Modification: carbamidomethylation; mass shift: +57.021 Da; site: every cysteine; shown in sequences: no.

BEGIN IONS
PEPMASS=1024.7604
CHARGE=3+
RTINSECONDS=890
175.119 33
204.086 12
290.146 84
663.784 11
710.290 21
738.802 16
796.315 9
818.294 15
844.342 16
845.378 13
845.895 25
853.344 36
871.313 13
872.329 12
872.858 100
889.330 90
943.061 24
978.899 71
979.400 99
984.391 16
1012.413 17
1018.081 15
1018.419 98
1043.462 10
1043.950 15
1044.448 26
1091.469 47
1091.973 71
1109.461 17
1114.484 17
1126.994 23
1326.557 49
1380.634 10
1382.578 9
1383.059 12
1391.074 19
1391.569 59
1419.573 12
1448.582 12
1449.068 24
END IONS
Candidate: ECNQCKAPKPDGPGGGPGGSHMGGNYGDDR (good)
Molecular formula: C122H186N42O46S3; Monoisotopic mass: 3071.2669 Da; Precursor error: -2.4 ppm; Explained intensity: 56%; Bond coverage: 12 of 29; Precursor neutral mass: 3071.259 Da; Peptide ends: one end was not made by the enzyme; Order taken from the database: E1-K6, P8-K9, P10-D11, P13-G15, P17-H21, G24-D28
Annotation:
ion	m/z
y19^2	872.858
y21^2+i	979.400
y2	290.146
y23^2+i	1091.973
y21^2	978.899
y27-NH3^2	1326.557
y23^2	1091.469
y8	853.344
y1	175.119
y24^2	1126.994
y14^2	710.290
y18^2	844.342
y9	984.391
y15^2	738.802
b28-H2O^2	1383.059
y14	1419.573
y7	796.315

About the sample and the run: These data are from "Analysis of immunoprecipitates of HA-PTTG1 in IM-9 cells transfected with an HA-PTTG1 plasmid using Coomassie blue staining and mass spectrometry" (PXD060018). This sample is of Homo sapiens origin. Sample conditions: strain: IM-9; material: cells; genotype: overexpression of HA-PTTG1; treatment: anti-HA immunoprecipitation (bait HA-PTTG1); extract: anti-HA agarose immunoprecipitate, SDS-PAGE gel bands. Proteolysis: trypsin. Tandem mass spectra were obtained on LTQ Orbitrap by means of HCD fragmentation.